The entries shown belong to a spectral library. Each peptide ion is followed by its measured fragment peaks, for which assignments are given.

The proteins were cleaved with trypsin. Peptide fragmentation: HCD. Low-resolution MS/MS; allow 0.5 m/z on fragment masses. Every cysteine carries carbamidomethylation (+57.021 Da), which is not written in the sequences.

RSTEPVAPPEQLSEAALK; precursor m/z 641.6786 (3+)
120.1 35,
129.1 60,
130.1 38,
136.1 55,
147.1 84 "y1",
169.1 124,
182.1 49,
199.2 37,
217.1 145,
218.2 38,
228.1 64,
229.1 41,
244.3 38,
245.2 123,
246.2 69,
249.2 46,
260.2 39 "y2",
286.2 58,
321.8 64,
324.1 44,
335.8 46,
371.4 62,
374.2 35,
395.2 37,
402.2 39 "y4",
419.4 37,
452.2 54,
474.2 153 "b4",
475.3 36 "b4 13C",
530.6 37,
535.3 34,
543.4 147 "y10(2+)",
544.2 53,
548.4 53,
555.2 50,
565.4 39,
571.3 72 "b5",
583.6 55,
591.9 1000 "y11(2+)",
592.6 953,
593.8 36,
618.3 86 "y6",
619.4 37 "y6 13C",
624.5 42,
646.3 35,
670.3 238 "b6",
671.3 94 "b6 13C",
713.4 268 "y7-H2O or a7",
714.4 131,
724.3 35 "b7-NH3",
731.4 60 "y7",
740.7 35,
741.3 869 "b7",
742.4 368 "b7 13C",
743.4 73,
794.3 38,
795.3 66,
796.3 50,
859.5 49 "y8",
922.5 35,
923.4 95,
924.4 109,
925.4 70,
1085.5 37 "y10"
Estimated confidence: 99%

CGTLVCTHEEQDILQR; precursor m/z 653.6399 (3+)
129.2 206,
133.1 194 "a1",
136.1 197,
141.1 402,
147.2 219,
175.2 160 "y1",
186.2 177,
187.2 156,
218.1 226 "b2",
282.2 148,
285.1 621 "y2-H2O",
286.2 475,
319.1 384 "b3",
357.4 168,
387.2 155,
416.2 149 "y3",
431.1 241,
449.3 210,
473.9 342,
529.4 262 "y4",
530.3 187,
538.3 245,
584.4 291 "y9(2+)",
594.5 195,
596.4 146,
608.2 162,
614.4 195,
623.5 273,
628.7 242,
635.2 570 "y10(2+)",
636.3 269,
642.1 296,
644.5 300 "y5",
645.4 318,
647.9 1000 "precursor-H2O(3+)",
713.4 147,
714.7 577 "y11(2+)",
715.4 564,
716.5 253,
755.6 164,
760.3 226,
764.4 530 "y12(2+)",
765.0 569,
770.4 726,
771.4 325,
772.4 214,
773.7 225,
774.5 168,
821.1 674 "y13(2+)",
822.0 222,
830.6 612,
831.5 251,
871.6 504 "y14(2+)",
872.5 153,
875.4 321,
876.4 191,
883.5 223 "y7-H2O",
884.5 188,
887.1 223,
900.1 289 "y15(2+)",
901.4 148 "y7",
906.7 172,
946.4 300,
947.4 203
Estimated confidence: 99%